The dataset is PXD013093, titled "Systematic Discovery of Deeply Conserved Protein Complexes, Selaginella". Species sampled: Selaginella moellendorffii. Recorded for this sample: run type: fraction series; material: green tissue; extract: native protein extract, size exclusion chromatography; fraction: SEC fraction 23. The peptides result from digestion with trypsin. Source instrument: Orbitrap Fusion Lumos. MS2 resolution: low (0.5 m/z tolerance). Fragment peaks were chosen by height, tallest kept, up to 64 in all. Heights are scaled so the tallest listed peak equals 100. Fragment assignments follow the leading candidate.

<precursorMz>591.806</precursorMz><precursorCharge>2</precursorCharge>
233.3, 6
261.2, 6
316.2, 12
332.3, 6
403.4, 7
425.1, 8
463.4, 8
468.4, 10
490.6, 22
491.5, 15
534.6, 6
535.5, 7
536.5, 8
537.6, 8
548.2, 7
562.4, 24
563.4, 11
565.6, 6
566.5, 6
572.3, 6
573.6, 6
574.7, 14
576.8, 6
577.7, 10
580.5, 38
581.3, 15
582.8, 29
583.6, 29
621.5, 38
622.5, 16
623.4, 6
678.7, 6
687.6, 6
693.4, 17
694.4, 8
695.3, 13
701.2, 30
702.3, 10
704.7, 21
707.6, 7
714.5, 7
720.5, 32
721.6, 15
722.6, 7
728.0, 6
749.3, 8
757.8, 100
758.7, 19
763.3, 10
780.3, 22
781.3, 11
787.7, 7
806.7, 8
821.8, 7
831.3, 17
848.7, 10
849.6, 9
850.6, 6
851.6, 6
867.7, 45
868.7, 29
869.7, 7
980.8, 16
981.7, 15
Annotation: 332.3 -> y3 +NAK; 403.4 -> y4 +A; 490.6 -> y5 +S; 621.5 -> y6 +M; 720.5 -> y7 +V; 867.7 -> y8 +F; 980.8 -> y9 +I; 316.2 -> b3 +MAI; 463.4 -> b4 +F; 562.4 -> b5 +V; 693.4 -> b6 +M; 582.8 -> precursor-H2O++; 563.4 -> b5 M+1; 622.5 -> y6 M+1; 694.4 -> b6 M+1; 721.6 -> y7 M+1; 868.7 -> y8 M+1
Putative peptide: MAIFVMSANAK
P(correct): 99%
Chemical formula: C52H87N13O14S2 | Intensity explained: 36% | Bonds covered: 7 of 10 | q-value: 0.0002 | Protein match: Enoyl reductase (ER) domain-containing protein (SELMODRAFT_99539, D8RRB4) | Species: Selaginella moellendorffii | Neutral mass: 1181.597 Da | Stretches of unproven order: M1-A2, N9-K11